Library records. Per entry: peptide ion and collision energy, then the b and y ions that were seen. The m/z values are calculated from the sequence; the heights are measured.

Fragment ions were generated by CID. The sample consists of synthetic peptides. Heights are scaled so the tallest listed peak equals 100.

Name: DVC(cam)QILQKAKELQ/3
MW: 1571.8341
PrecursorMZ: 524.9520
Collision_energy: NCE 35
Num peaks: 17
215.103 9 b2
358.719 4 y6²⁺
375.133 4 b3
422.748 3 y7²⁺
479.290 5 y8²⁺
493.260 3 b8²⁺
503.192 3 b4
517.298 4 y4
535.832 3 y9²⁺
588.335 2 y5
599.861 14 y10²⁺
616.276 4 b5
657.348 3 b11²⁺
679.877 100 y11²⁺
713.890 29 b12²⁺
729.360 3 b6
857.419 2 b7

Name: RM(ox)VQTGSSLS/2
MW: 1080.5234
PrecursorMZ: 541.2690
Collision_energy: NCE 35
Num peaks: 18
219.134 4 y2
306.166 3 y3
345.174 3 b6²⁺
388.690 4 b7²⁺
393.198 1 y4
403.212 4 b3
432.206 10 b8²⁺
450.219 4 y5
488.748 100 b9²⁺
531.271 18 b4
551.267 7 y6
632.318 8 b5
679.326 4 y7
689.340 4 b6
776.372 11 b7
778.394 3 y8
863.404 26 b8
976.488 3 b9

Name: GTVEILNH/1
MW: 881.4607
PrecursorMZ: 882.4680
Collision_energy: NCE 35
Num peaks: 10
270.120 53 y2
383.204 84 y3
387.187 22 b4
496.288 100 y4
500.271 43 b5
613.356 84 b6
625.330 42 y5
724.399 14 y6
727.398 44 b7
825.446 3 y7

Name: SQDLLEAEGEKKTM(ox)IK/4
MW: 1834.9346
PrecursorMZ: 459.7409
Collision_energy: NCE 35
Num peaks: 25
216.098 12 b2
255.495 2 y6³⁺
317.516 3 y8³⁺
331.125 5 b3
360.530 2 y9³⁺
382.739 8 y6²⁺
384.209 20 y10³⁺
427.224 9 y11³⁺
443.561 2 b12³⁺
444.209 35 b4
447.260 4 y7²⁺
464.918 3 y12³⁺
475.771 8 y8²⁺
502.613 12 y13³⁺
508.280 1 y4
540.292 13 y9²⁺
540.955 100 y14³⁺
557.293 8 b5
563.950 3 b15³⁺
575.810 55 y10²⁺
583.641 6 y15³⁺
640.332 48 y11²⁺
686.336 5 b6
696.874 22 y12²⁺
753.416 1 y13²⁺

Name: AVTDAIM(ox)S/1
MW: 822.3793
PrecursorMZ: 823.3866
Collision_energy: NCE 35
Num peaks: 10
253.085 5 y2
272.160 2 b3
366.169 18 y3
387.187 7 b4
437.206 7 y4
458.225 27 b5
552.233 9 y5
571.309 100 b6
653.281 34 y6
718.344 100 b7